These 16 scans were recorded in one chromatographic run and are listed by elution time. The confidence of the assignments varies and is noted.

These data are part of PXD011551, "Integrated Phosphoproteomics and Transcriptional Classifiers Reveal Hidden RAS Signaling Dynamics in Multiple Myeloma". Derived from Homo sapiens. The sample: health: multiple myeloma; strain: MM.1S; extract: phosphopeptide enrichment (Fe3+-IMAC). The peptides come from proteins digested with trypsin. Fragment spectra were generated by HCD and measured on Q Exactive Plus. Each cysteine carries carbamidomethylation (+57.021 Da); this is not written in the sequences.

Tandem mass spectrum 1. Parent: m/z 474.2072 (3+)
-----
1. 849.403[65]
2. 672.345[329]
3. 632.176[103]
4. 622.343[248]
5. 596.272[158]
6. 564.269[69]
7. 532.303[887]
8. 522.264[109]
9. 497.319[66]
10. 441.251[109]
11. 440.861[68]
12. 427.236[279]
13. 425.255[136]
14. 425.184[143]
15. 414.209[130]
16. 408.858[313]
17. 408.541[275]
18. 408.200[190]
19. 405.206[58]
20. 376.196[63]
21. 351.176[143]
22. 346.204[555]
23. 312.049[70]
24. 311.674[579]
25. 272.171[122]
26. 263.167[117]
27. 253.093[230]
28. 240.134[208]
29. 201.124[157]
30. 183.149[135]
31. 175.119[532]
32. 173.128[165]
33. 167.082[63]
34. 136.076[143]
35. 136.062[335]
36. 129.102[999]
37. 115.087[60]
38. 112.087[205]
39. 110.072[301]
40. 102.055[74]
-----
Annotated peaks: 175.119 y1 +R, 672.345 y7, 405.206 y8++ +H, 201.124 b2 +IS, 173.128 a2, 110.072 imm. H, 112.087 imm. R-NH3
ID: ISS[Phospho]PM[Oxidation]HPSAGGQR
Match probability: 85%

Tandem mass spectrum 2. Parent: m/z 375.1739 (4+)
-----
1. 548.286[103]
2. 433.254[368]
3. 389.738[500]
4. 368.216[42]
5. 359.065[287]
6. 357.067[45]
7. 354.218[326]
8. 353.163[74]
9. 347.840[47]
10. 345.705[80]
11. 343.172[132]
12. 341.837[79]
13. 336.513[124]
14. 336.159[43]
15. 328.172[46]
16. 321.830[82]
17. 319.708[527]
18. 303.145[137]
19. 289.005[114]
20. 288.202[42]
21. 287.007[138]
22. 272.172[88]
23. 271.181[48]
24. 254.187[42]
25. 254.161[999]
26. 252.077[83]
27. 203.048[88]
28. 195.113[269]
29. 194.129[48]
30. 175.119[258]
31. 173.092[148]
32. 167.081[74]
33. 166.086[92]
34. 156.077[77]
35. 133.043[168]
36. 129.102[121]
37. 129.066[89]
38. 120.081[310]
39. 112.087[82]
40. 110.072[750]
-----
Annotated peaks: 166.086 y1 +F, 303.145 y2 +H, 353.163 y5++ +HQH, 254.161 b2 +RP, 110.072 imm. H, 112.087 imm. R-NH3, 120.081 imm. F
ID: RPSS[Phospho]TALHQHHF
Match probability: 40%
Alternatives: RPSST[Phospho]ALHQHHF (prob. 25%); RPS[Phospho]STALHQHHF (prob. 25%)
Same sequence; the site is what is uncertain.

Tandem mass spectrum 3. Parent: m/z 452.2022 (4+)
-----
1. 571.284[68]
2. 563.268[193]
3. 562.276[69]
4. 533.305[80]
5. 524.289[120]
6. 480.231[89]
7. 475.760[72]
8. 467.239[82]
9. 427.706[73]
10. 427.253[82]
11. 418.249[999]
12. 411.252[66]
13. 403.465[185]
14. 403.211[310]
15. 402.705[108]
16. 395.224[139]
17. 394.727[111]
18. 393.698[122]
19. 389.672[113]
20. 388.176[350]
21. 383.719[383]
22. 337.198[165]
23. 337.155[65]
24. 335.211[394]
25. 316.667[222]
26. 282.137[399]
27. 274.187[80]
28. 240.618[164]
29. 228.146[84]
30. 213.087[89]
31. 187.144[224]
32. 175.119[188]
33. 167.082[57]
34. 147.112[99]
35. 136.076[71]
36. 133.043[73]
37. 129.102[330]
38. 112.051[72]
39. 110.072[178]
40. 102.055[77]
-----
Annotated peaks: 175.119 y1 +R, 335.211 y6++, 467.239 y8++ +PS[Phospho], 228.146 b2 +AR, 480.231 b4 +HD, 240.618 b4++, 418.249 y8-H3PO4++, 475.760 y9-H3PO4++, 524.289 y10-H3PO4++, 563.268 b5-H3PO4, 282.137 b5-H3PO4++, 388.176 b7-H3PO4++, 427.706 precursor-H3PO4++++, 213.087 internal PD, 110.072 imm. H
ID: ARHDT[Phospho]PDPS[Phospho]PLRGAR
Match probability: 99%

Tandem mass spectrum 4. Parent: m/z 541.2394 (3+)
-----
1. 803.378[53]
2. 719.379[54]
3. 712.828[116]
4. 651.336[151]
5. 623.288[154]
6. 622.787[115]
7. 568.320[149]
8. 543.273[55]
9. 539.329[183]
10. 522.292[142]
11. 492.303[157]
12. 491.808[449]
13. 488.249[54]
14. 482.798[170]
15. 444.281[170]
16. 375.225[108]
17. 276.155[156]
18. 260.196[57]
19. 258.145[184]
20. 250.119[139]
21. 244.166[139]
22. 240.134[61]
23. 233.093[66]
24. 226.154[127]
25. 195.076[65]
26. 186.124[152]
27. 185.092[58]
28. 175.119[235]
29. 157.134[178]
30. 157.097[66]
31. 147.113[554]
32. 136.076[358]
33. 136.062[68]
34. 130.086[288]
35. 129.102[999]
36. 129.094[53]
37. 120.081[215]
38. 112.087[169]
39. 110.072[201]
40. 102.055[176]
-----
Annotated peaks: 147.113 y1 +K, 276.155 y2 +E, 375.225 y3 +V, 522.292 y4 +F, 651.336 y5 +E, 157.097 b2 +VG, 130.086 y1-NH3, 258.145 y2-H2O, 712.828 y13-H3PO4++, 129.102 a2, 186.124 internal GK, 102.055 imm. E, 120.081 imm. F
ID: VGKEDSS[Phospho]STEFVEK
Match probability: 35%
Alternatives: VGKEDSSS[Phospho]TEFVEK (prob. 30%); VGKEDS[Phospho]SSTEFVEK (prob. 25%); VGKEDSSST[Phospho]EFVEK (prob. 5%)
Same sequence; the site is what is uncertain.

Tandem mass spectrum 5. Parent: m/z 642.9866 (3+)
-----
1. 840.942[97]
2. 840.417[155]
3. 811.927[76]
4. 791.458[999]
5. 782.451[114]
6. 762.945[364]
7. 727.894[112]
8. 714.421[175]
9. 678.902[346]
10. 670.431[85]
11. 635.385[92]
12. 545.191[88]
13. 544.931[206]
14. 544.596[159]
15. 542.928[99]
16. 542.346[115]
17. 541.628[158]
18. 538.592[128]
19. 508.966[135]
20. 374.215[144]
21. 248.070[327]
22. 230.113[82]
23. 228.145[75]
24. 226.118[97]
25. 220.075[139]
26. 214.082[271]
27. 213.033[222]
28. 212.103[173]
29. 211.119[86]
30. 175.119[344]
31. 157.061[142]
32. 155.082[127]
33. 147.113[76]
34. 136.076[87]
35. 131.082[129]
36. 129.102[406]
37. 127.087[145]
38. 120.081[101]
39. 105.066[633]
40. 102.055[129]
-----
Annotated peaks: 175.119 y1 +R, 727.894 y13++, 811.927 y15++ +PA, 541.628 y15+++, 248.070 b2 +SC, 542.346 y5-H3PO4, 670.431 y6-H3PO4, 635.385 y12-H3PO4++, 678.902 y13-H3PO4++, 714.421 y14-H3PO4++, 762.945 y15-H3PO4++, 791.458 y16-H3PO4++, 220.075 a2, 127.087 internal GP-CO, 155.082 internal GP, 226.118 internal GPA
ID: SCGPASQSTLGLKGS[Phospho]LKR
Match probability: 85%

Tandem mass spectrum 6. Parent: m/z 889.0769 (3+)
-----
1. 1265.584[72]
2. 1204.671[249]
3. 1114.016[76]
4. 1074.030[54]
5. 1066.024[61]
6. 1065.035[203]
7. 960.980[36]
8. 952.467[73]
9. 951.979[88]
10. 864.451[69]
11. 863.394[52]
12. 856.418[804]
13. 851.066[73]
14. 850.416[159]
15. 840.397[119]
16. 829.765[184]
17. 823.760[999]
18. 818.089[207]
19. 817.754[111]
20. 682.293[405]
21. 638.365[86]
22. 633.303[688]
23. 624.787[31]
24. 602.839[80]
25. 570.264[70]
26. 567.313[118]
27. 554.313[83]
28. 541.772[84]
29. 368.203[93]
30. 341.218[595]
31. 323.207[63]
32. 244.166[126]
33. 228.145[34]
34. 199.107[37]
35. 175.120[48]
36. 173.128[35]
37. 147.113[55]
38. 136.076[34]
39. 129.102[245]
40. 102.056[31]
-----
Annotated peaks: 147.113 y1 +K, 244.166 y2 +P, 341.218 y3 +P, 567.313 y5 +PE, 554.313 y10++, 1204.671 y11 +P, 602.839 y11++, 228.145 b2 +RA, 129.102 y1-H2O, 323.207 y3-H2O, 368.203 b4-H3PO4, 570.264 b6-H3PO4, 541.772 b10-H3PO4++, 682.293 b12-H3PO4++, 863.394 b16-H3PO4++, 1114.016 b20-H3PO4++, 856.418 precursor-H3PO4+++, 638.365 internal PPPAFK, 102.056 imm. E
ID: RAAS[Phospho]SDQLRDNS[Phospho]PPPAFKPEPPK
Match probability: 70%
Alternatives: RAASS[Phospho]DQLRDNS[Phospho]PPPAFKPEPPK (prob. 30%)
Same sequence; the site is what is uncertain.

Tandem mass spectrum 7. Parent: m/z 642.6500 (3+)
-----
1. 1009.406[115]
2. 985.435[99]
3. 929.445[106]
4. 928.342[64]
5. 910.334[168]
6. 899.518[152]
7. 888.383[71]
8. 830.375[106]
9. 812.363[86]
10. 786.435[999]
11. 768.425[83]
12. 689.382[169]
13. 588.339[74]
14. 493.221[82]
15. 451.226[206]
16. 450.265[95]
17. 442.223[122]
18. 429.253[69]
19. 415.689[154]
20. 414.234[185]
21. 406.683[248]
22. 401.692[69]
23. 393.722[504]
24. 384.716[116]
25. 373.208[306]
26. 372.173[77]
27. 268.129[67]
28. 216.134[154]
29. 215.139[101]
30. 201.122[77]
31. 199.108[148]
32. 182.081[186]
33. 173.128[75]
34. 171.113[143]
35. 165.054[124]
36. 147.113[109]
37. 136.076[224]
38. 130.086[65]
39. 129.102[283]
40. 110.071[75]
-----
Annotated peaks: 147.113 y1 +K, 373.208 y3 +PE, 588.339 y5 +SK, 689.382 y6 +T, 786.435 y7 +P, 393.722 y7++, 899.518 y8 +L, 450.265 y8++, 199.108 b2 +TP, 928.342 b8, 129.102 y1-H2O, 130.086 y1-NH3, 768.425 y7-H2O, 384.716 y7-H2O++, 830.375 b8-H3PO4, 910.334 b8-H2O, 929.445 b9-H3PO4, 1009.406 b9-H2O, 171.113 a2, 173.128 internal LS-CO, 201.122 internal LS, 216.134 internal SK, 414.234 internal PTSK
ID: TPLSQS[Phospho]M[Oxidation]SVLPTSKPEK
Match probability: 50%
Alternatives: TPLS[Phospho]QSM[Oxidation]SVLPTSKPEK (prob. 40%); TPLSQSM[Oxidation]S[Phospho]VLPTSKPEK (prob. 5%)
Same sequence; the site is what is uncertain.

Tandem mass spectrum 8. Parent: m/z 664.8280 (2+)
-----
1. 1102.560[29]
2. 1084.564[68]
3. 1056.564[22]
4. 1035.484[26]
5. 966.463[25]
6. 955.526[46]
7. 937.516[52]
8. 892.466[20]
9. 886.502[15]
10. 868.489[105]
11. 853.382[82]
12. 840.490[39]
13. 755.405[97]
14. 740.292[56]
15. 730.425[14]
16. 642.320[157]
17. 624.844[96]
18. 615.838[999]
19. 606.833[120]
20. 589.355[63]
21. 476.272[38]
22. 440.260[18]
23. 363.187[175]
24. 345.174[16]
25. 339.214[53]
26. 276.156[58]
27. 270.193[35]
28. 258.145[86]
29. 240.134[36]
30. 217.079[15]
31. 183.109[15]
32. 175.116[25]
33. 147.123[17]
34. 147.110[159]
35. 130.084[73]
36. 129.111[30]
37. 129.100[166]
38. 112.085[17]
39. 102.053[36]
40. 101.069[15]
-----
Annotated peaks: 276.156 y2 +EK, 363.187 y3 +S, 476.272 y4 +L, 589.355 y5 +I, 892.466 y8 +TSD, 270.193 b2 +RI, 740.292 b6, 853.382 b7 +I, 966.463 b8 +L, 130.084 y1-NH3, 258.145 y2-H2O, 345.174 y3-H2O, 339.214 b3-H3PO4, 440.260 b4-H3PO4, 642.320 b6-H3PO4, 755.405 b7-H3PO4, 868.489 b8-H3PO4, 955.526 b9-H3PO4, 1035.484 b9-H2O, 1084.564 b10-H3PO4, 615.838 precursor-H3PO4++
ID: RIS[Phospho]TSDILSEK
Match probability: 95%

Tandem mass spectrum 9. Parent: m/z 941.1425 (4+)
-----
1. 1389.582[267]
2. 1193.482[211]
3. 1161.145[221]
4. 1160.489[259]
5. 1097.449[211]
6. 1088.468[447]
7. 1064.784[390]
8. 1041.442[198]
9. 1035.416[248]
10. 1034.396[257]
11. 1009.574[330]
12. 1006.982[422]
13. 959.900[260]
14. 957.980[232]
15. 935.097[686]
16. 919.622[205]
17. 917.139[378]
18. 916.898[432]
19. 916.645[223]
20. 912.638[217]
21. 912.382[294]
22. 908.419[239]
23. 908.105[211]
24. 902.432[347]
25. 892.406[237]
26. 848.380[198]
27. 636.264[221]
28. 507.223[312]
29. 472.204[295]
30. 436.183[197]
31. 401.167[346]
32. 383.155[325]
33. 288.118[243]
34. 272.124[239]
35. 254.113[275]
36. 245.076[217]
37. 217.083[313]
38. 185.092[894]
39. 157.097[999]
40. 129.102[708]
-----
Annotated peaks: 436.183 y3 +CEK, 507.223 y4 +A, 254.113 y4++, 636.264 y5 +E, 383.155 y6++ +E, 1035.416 y26+++, 1097.449 y28+++ +AD, 185.092 b2 +SP, 272.124 b3 +S, 401.167 b4 +E, 472.204 b5 +A, 129.102 y1-H2O, 1034.396 y9-H3PO4, 959.900 y17-H3PO4++, 1088.468 y19-H3PO4++, 1193.482 y20-NH3++, 1389.582 y24-H3PO4++, 157.097 a2, 916.645 precursor-H3PO4++++, 217.083 internal SE, 245.076 internal DE, 288.118 internal SEA, 916.898 precursor-H3PO4++++ isotope
ID: SPSEAADEVCALEEKEPQKNESSNAS[Phospho]EEEACEK
Match probability: 75%
Alternatives: SPSEAADEVCALEEKEPQKNESS[Phospho]NASEEEACEK (prob. 5%); SPSEAADEVCALEEKEPQKNES[Phospho]SNASEEEACEK (prob. 5%)
Same sequence; the site is what is uncertain.

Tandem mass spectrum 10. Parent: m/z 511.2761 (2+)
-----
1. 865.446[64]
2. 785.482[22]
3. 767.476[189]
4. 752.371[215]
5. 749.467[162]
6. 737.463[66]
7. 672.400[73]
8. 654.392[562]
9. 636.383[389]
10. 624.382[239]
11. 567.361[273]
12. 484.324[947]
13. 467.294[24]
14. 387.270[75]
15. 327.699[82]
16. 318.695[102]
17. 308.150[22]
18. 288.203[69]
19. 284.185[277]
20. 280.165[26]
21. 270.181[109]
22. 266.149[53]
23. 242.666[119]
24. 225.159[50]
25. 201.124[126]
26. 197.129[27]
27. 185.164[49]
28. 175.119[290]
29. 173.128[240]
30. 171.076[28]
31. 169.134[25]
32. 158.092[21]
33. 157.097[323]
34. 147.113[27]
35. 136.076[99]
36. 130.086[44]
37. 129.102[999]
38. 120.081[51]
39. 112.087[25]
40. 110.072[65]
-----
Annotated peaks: 175.119 y1 +R, 288.203 y2 +I, 387.270 y3 +V, 484.324 y4 +P, 242.666 y4++, 752.371 y6 +ST[Phospho], 865.446 y7 +I, 157.097 b2 +GV, 270.181 b3 +I, 158.092 y1-NH3, 467.294 y4-NH3, 567.361 y5-H3PO4, 284.185 y5-H3PO4++, 654.392 y6-H3PO4, 327.699 y6-H3PO4++, 767.476 y7-H3PO4, 129.102 a2, 169.134 internal PV-CO, 173.128 internal IS-CO, 197.129 internal PV, 201.124 internal IS, 112.087 imm. R-NH3
ID: GVIST[Phospho]PVIR
Match probability: 98%

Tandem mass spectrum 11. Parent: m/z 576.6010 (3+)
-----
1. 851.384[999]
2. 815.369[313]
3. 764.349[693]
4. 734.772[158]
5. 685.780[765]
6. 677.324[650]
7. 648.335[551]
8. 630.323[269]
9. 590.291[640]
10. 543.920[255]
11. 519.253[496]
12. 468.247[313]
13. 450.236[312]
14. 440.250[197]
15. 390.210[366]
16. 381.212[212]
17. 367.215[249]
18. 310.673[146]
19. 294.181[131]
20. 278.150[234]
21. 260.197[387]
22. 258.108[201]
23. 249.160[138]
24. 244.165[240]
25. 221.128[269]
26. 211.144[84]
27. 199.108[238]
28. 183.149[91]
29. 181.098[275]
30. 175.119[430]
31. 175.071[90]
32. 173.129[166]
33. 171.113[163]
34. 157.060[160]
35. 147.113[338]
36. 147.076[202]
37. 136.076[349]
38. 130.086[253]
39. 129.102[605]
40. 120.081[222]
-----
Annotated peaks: 175.119 y1 +R, 390.210 y3 +NT, 519.253 y4 +E, 590.291 y5 +A, 677.324 y6 +S, 764.349 y7 +S, 851.384 y8 +S, 175.071 b2 +SS, 157.060 b2-H2O, 258.108 b3-H3PO4, 468.247 b5-H3PO4, 147.076 a2, 171.113 internal PT-CO, 181.098 internal PT-H2O, 183.149 internal PL-CO, 199.108 internal PT, 211.144 internal PL
ID: SST[Phospho]PLPTISSSAENTR
Match probability: 75%
Alternatives: SS[Phospho]TPLPTISSSAENTR (prob. 10%); S[Phospho]STPLPTISSSAENTR (prob. 10%); SSTPLPT[Phospho]ISSSAENTR (prob. 5%)
Same sequence; the site is what is uncertain.

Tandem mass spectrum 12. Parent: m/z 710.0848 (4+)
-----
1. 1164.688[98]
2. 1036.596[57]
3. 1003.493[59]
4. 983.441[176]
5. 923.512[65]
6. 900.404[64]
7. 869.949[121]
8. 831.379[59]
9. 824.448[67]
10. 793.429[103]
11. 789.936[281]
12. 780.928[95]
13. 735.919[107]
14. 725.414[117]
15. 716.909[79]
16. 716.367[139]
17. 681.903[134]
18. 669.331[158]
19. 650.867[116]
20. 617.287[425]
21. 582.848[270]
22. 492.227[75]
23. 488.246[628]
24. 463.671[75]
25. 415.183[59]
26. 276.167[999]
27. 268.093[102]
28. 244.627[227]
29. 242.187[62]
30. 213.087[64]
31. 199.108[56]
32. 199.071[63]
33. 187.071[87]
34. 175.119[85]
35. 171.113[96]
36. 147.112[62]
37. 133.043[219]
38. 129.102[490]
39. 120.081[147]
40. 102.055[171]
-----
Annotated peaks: 175.119 y1 +R, 276.167 y2 +T, 488.246 y4 +PD, 244.627 y4++, 617.287 y5 +E, 831.379 y7 +DV, 242.187 b2 +KL, 1164.688 b11, 582.848 b11++, 681.903 b13++ +PT, 725.414 b14++ +S, 789.936 b15++ +E, 869.949 b16++ +C, 900.404 y8-H3PO4, 780.928 b15-H2O++, 171.113 internal LG, 199.108 internal PT, 213.087 internal PD, 415.183 internal PTSE, 102.055 imm. E, 120.081 imm. F, 133.043 imm. C(cam)
ID: KLGPGRPLPTFPTSECTS[Phospho]DVEPDTR
Match probability: 95%
Alternatives: KLGPGRPLPTFPTSECT[Phospho]SDVEPDTR (prob. 5%)
Same sequence; the site is what is uncertain.

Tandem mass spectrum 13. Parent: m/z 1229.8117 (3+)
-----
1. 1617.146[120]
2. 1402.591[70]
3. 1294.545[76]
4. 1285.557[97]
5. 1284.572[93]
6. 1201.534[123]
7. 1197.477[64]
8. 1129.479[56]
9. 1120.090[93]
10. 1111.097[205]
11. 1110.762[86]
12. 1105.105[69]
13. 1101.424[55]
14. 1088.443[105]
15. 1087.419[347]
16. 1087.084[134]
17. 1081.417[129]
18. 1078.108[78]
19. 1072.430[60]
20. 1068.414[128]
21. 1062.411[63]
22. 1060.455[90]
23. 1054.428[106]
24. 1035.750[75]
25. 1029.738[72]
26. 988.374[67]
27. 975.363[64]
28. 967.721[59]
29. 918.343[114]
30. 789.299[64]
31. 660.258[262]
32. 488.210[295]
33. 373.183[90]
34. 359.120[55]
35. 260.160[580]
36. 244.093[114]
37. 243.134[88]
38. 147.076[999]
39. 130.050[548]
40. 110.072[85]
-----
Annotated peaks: 147.076 y1 +Q, 260.160 y2 +L, 373.183 b3 +TRD, 488.210 b4 +D, 660.258 b6 +GD, 789.299 b7 +E, 918.343 b8 +E, 975.363 b9 +G, 1088.443 b10 +L, 1201.534 b11 +L, 130.050 y1-NH3, 243.134 y2-NH3, 1284.572 b12-H3PO4, 988.374 b17-H3PO4++, 1060.455 a10, 244.093 internal QD, 359.120 internal ADDG, 110.072 imm. H
ID: TRDDGDEEGLLT[Phospho]HS[Phospho]EEELEHSQDTDADDGALQ
Match probability: 35%
Alternatives: TRDDGDEEGLLTHS[Phospho]EEELEHS[Phospho]QDTDADDGALQ (prob. 15%); TRDDGDEEGLLTHSEEELEHS[Phospho]QDT[Phospho]DADDGALQ (prob. 10%); TRDDGDEEGLLTHS[Phospho]EEELEHSQDT[Phospho]DADDGALQ (prob. 10%)
Same sequence; the site is what is uncertain.

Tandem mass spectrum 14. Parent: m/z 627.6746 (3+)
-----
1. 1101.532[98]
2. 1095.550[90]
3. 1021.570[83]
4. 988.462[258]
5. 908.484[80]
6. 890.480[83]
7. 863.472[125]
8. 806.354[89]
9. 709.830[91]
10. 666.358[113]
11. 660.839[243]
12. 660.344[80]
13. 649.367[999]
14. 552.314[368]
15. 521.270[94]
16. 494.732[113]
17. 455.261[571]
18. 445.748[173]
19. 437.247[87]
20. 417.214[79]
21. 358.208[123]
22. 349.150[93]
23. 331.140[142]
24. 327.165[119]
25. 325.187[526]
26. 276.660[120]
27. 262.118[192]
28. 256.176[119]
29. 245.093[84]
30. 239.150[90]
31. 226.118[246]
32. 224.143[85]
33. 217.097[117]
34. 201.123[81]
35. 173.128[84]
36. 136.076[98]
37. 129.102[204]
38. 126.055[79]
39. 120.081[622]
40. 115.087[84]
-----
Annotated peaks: 358.208 y4, 455.261 y5 +P, 552.314 y6 +P, 276.660 y6++, 649.367 y7 +P, 325.187 y7++, 256.176 b2 +VR, 806.354 b8, 129.102 y1-H2O, 239.150 b2-NH3, 120.081 b2-NH3++, 988.462 b10-H2O, 494.732 b10-H2O++, 1021.570 b11-H3PO4, 173.128 internal LS-CO, 201.123 internal LS
ID: VRPAS[Phospho]TGGLSLLPPPPGGK
Match probability: 60%
Alternatives: VRPAST[Phospho]GGLSLLPPPPGGK (prob. 30%)
Same sequence; the site is what is uncertain.

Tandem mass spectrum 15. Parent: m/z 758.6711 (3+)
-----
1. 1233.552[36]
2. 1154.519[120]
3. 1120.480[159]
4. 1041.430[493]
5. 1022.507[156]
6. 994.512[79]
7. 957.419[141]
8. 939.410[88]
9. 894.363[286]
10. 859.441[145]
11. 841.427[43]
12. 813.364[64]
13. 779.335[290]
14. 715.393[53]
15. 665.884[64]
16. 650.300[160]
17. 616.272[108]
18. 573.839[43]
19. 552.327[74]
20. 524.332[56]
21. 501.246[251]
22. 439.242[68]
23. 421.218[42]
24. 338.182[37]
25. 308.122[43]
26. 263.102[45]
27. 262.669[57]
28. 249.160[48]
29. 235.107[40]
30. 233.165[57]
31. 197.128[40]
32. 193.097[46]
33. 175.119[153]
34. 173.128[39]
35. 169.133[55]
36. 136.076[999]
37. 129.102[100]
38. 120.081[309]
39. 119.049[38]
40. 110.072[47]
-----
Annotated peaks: 175.119 y1 +R, 338.182 y2 +Y, 501.246 y3 +Y, 616.272 y4 +D, 779.335 y5 +Y, 894.363 y6 +D, 1041.430 y7 +F, 1154.519 y8 +I, 650.300 b6, 813.364 b7 +Y, 957.419 b9 +SG, 1120.480 b10 +Y, 439.242 b5-H3PO4, 552.327 b6-H3PO4, 715.393 b7-H3PO4, 859.441 b9-H3PO4, 939.410 b9-H2O, 1022.507 b10-H3PO4, 235.107 internal FD-CO, 263.102 internal FD, 308.122 internal YSG, 120.081 imm. F, 136.076 imm. Y
ID: RAAS[Phospho]AIYSGYIFDYDYYR
Match probability: 99%

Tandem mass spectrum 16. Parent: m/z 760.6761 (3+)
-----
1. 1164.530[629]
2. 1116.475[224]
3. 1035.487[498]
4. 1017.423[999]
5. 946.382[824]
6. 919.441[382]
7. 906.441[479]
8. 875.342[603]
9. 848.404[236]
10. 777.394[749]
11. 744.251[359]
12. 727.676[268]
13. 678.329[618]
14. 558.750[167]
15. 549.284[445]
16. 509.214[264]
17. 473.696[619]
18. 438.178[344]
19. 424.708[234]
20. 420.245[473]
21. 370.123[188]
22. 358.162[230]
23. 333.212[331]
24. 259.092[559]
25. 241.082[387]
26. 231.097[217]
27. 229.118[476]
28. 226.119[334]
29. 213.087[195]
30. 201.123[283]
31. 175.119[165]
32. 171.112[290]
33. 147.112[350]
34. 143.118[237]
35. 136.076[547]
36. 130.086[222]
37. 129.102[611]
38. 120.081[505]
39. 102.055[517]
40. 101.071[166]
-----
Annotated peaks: 147.112 y1 +K, 333.212 y3 +SV, 420.245 y4 +S, 549.284 y5 +E, 678.329 y6 +E, 777.394 y7 +V, 906.441 y8 +E, 1035.487 y9 +E, 1164.530 y10 +E, 875.342 b7, 438.178 b7++, 946.382 b8 +A, 473.696 b8++, 1017.423 b9 +A, 509.214 b9++, 1116.475 b10 +V, 558.750 b10++, 129.102 y1-H2O, 130.086 y1-NH3, 744.251 b6-H2O, 848.404 b8-H3PO4, 424.708 b8-H3PO4++, 919.441 b9-H3PO4, 143.118 internal AV-CO, 171.112 internal AV, 201.123 internal VE-CO, 229.118 internal VE, 231.097 internal EE-CO, 241.082 internal EE-H2O, 259.092 internal EE, 358.162 internal VEE, 102.055 imm. E, 136.076 imm. Y
ID: RGSMS[Phospho]YLAAVEEEVEESSVK
Match probability: 60%
Alternatives: RGS[Phospho]MSYLAAVEEEVEESSVK (prob. 35%)
Same sequence; the site is what is uncertain.